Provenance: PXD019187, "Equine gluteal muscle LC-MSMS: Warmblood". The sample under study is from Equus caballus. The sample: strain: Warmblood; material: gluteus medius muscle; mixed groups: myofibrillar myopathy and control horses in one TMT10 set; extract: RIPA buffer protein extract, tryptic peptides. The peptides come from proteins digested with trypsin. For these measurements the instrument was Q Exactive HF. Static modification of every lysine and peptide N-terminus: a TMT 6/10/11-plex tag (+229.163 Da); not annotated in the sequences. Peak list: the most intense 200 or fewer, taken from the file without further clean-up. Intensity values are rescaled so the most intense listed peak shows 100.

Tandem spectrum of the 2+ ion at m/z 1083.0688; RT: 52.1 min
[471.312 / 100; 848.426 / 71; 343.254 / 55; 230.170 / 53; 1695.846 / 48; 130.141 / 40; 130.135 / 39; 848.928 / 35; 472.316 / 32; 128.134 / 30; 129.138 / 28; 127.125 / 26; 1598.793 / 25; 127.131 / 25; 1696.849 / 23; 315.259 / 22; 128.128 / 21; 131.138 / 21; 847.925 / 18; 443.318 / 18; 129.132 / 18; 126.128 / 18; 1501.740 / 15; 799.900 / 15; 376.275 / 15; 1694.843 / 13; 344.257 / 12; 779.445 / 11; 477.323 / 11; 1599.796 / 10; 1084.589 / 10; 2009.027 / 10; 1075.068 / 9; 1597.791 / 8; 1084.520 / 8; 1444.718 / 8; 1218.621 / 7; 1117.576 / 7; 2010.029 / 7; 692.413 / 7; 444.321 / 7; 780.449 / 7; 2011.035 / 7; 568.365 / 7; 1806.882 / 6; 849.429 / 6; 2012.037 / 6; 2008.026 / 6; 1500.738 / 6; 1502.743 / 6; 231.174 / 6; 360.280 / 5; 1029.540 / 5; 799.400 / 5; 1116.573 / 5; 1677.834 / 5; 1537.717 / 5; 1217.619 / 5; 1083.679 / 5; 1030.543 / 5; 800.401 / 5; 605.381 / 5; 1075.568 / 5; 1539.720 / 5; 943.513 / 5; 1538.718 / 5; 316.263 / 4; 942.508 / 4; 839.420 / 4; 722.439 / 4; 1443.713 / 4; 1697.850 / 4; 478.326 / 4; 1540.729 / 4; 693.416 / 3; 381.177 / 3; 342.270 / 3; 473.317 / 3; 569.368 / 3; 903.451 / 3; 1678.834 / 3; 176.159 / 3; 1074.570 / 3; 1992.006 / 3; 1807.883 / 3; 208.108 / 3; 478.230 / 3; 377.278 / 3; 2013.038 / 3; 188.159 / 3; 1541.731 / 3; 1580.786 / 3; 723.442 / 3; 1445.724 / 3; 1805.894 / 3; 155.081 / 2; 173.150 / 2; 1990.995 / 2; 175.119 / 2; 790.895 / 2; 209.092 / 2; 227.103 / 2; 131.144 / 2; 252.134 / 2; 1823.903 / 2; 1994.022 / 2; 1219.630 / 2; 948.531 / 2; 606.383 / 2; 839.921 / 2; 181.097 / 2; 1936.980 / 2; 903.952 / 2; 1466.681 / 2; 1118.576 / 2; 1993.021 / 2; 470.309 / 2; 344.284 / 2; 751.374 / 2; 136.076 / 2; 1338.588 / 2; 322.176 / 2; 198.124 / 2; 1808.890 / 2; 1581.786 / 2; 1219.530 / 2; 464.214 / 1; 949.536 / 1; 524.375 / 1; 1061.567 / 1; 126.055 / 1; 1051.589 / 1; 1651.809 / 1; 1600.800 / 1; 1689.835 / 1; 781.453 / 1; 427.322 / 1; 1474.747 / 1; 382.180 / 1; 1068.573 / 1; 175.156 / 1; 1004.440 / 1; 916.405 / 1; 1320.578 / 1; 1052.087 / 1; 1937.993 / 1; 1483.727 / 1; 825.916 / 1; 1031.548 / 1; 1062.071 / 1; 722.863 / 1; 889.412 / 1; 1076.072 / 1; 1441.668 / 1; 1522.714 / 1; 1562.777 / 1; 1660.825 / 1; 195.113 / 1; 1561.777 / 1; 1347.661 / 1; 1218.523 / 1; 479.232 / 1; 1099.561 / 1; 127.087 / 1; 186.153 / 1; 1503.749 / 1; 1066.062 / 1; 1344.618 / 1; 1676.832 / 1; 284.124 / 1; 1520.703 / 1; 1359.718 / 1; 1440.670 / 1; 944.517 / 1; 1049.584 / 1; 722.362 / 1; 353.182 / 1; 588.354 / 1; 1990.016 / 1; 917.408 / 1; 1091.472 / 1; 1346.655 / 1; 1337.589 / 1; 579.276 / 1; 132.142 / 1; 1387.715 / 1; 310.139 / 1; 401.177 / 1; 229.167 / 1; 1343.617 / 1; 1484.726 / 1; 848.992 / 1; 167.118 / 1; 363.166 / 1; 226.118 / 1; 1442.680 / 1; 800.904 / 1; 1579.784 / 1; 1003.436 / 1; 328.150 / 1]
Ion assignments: {"376.275": "y1 +K", "477.323": "y2 +T", "605.381": "y3 +Q", "692.413": "y4 +S", "779.445": "y5 +S", "942.508": "y6 +Y", "1029.540": "y7 +S", "1116.573": "y8 +S", "1217.619": "y9 +T", "1346.655": "y10 +E", "1443.713": "y11 +P", "722.362": "y11++", "1500.738": "y12 +G", "1597.791": "y13 +P", "799.400": "y13++", "1694.843": "y14 +P", "847.925": "y14++", "343.254": "b1 +L", "471.312": "b2 +Q", "568.365": "b3 +P", "722.439": "b5 +PG", "948.531": "b7 +PE", "1049.584": "b8 +T", "588.354": "y3-NH3", "1579.784": "y13-H2O", "1676.832": "y14-H2O", "315.259": "a1", "443.318": "a2", "1074.570": "precursor-NH3++", "127.087": "int(PG-CO)", "155.081": "int(PG)", "167.118": "int(PP-CO)", "195.113": "int(PP)", "198.124": "int(QP-CO)", "209.092": "int(PE-H2O)", "226.118": "int(QP)", "227.103": "int(PE)", "252.134": "int(PPG)", "284.124": "int(GPE)", "310.139": "int(PET-H2O)", "328.150": "int(PET)", "381.177": "int(PGPE)", "478.230": "int(PPGPE)", "579.276": "int(PPGPET)", "136.076": "imm Y", "230.170": "whole tag", "126.128": "tag reporter", "127.125": "tag reporter", "127.131": "tag reporter", "128.128": "tag reporter", "128.134": "tag reporter", "129.132": "tag reporter", "129.138": "tag reporter", "130.135": "tag reporter", "130.141": "tag reporter", "131.138": "tag reporter", "131.144": "tag reporter", "132.142": "tag reporter iso1", "231.174": "whole tag iso1", "316.263": "a1 iso1", "344.257": "b1 iso1", "377.278": "y1 iso1", "382.180": "int(PGPE) iso1", "444.321": "a2 iso1", "472.316": "b2 iso1", "473.317": "b2 iso2", "478.326": "y2 iso1", "479.232": "int(PPGPE) iso1", "569.368": "b3 iso1", "606.383": "y3 iso1", "693.416": "y4 iso1", "722.863": "y11++ iso1", "723.442": "b5 iso1", "780.449": "y5 iso1", "781.453": "y5 iso2", "943.513": "y6 iso1", "944.517": "y6 iso2", "949.536": "b7 iso1", "1030.543": "y7 iso1", "1031.548": "y7 iso2", "1218.621": "y9 iso1", "1219.630": "y9 iso2", "1347.661": "y10 iso1"}
Best candidate: LQPPGPETSSYSSQTK
Confidence: confident
PTMs: only the fixed ones | Share of listed intensity explained: 60% | Backbone bonds with an ion: 15 of 15 | Protein: Myotilin (MYOT, A0A9L0SLA5) | Residues: 331-346 | Protein's organism: Equus caballus | Precursor neutral mass: 2164.123 Da | Residues whose order the peaks leave open: none